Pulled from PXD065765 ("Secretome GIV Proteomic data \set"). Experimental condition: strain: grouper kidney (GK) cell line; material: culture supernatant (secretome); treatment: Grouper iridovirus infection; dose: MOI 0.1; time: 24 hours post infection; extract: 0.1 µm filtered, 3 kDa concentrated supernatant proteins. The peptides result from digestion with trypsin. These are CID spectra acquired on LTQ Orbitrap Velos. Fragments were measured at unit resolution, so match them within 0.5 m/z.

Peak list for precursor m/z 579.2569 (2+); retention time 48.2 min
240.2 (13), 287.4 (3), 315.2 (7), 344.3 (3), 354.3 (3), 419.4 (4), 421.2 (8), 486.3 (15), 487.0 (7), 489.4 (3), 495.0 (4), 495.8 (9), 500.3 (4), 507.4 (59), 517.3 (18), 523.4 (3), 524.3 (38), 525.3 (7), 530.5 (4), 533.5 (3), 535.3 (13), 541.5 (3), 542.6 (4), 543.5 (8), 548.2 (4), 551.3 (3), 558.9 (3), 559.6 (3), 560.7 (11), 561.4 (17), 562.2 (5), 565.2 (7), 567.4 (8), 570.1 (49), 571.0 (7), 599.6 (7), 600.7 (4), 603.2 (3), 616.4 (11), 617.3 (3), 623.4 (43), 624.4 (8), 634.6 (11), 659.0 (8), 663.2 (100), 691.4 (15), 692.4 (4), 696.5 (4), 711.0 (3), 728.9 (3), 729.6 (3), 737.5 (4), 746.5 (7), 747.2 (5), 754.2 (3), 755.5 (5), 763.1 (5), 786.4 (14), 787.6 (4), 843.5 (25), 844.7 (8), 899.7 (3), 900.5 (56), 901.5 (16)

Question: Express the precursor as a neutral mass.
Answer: It is 1156.499 Da, since (m/z − 1.00728) × 2 gives that value.

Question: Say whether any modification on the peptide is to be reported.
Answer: Negative.

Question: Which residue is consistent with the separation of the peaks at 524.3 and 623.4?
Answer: They sit 99.1 apart, and that matches valine (V) (residue mass 99.1).

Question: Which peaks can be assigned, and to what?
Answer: 421.2 y3; 524.3 y4; 623.4 y5; 786.4 y6; 843.5 y7; 900.5 y8; 507.4 y9(2+); 315.2 b4; 535.3 b6; 737.5 b8; 240.2 b3-H2O; 354.3 b5-H2O; 517.3 b6-H2O; 616.4 b7-H2O; 287.4 a4; 344.3 a5; 570.1 precursor-H2O(2+); 525.3 y4 M+1; 617.3 b7-H2O M+1; 624.4 y5 M+1; 787.6 y6 M+1; 901.5 y8 M+1

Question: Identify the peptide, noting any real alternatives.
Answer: {"GSIGGYVCMDR": 0.99}

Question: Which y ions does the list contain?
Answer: y3, y4, y5, y6, y7, y8 and y9.

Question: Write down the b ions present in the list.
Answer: b4, b6 and b8.

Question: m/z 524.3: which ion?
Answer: m/z 524.3 is due to y4, that is, the last 4 residues (CMDR), charge 1+.

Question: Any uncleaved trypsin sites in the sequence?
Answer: Zero missed sites.